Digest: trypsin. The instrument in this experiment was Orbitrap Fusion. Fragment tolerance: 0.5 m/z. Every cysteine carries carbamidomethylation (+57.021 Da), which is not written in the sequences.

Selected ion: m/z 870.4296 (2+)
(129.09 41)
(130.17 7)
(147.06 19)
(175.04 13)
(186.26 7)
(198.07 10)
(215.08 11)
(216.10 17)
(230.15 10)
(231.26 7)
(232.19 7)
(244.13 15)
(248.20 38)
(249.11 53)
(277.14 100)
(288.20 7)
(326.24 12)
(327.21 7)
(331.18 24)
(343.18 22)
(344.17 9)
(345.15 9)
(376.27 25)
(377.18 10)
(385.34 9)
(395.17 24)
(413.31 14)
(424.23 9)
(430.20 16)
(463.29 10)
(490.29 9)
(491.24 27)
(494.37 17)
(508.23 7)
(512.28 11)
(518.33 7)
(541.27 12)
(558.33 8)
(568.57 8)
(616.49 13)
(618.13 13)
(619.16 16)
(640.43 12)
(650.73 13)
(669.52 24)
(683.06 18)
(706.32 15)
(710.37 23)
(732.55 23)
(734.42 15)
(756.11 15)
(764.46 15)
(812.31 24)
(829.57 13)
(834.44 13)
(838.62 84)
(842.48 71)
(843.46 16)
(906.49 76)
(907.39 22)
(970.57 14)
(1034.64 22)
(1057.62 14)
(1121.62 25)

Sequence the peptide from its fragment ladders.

Precursor m/z 870.4296 at 2+ works out to 1738.845 Da neutral mass.

y ions read from the C-terminal end; the starting point is water plus a proton (19.018):
y1 147.06: +128.04 = K/Q
y2 248.20: +101.14 = T
y3 395.17: +146.97 = possibly F, or M(+15.99)
y4 494.37: +99.20 = V
y6 710.37: +216.00 = a gap consistent with D + T, or E + S
y8 906.49: +196.12 = a gap consistent with P + V
y9 1034.64: +128.15 = K/Q
y10 1121.62: +86.98 = S
Going from the last y ion to the whole peptide (MH+): 618.23 = residues left unassigned

The b ions, taken from the N-terminus, build up from a proton (1.007):
b2 277.14: +276.13 = a gap consistent with E + F, or E + M(+15.99), or L/I + Y
b3 376.27: +99.13 = V
b4 491.24: +114.97 = D
b5 619.16: +127.92 = K/Q
b6 706.32: +87.16 = S
b7 834.44: +128.12 = K/Q

Result: <gap 276.13>VD(K/Q)S(K/Q)<gap 196.12><gap 216.00>V<gap 146.97>T(K/Q), incomplete where a mass is shown.

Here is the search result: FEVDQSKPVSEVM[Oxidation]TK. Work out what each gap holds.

Gap 276.13 -> FE (276.111)
Gap 196.12 -> PV (196.121)
Gap 216.00 -> SE (216.075)
Gap 146.97 -> M[Oxidation] (147.035)
Whole peptide: calculated 1738.845 Da, measured 1738.845.

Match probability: 99%
Labelled peaks:
- 147.06: y1 +K
- 248.20: y2 +T
- 395.17: y3 +M[Oxidation]
- 494.37: y4 +V
- 710.37: y6 +SE
- 906.49: y8 +PV
- 1034.64: y9 +K
- 1121.62: y10 +S
- 683.06: y12^2 +DQ
- 732.55: y13^2 +V
- 277.14: b2 +FE
- 376.27: b3 +V
- 491.24: b4 +D
- 619.16: b5 +Q
- 706.32: b6 +S
- 834.44: b7 +K
- 129.09: y1-H2O
- 230.15: y2-H2O
- 249.11: a2
- 463.29: a4
- 907.39: y8 M+1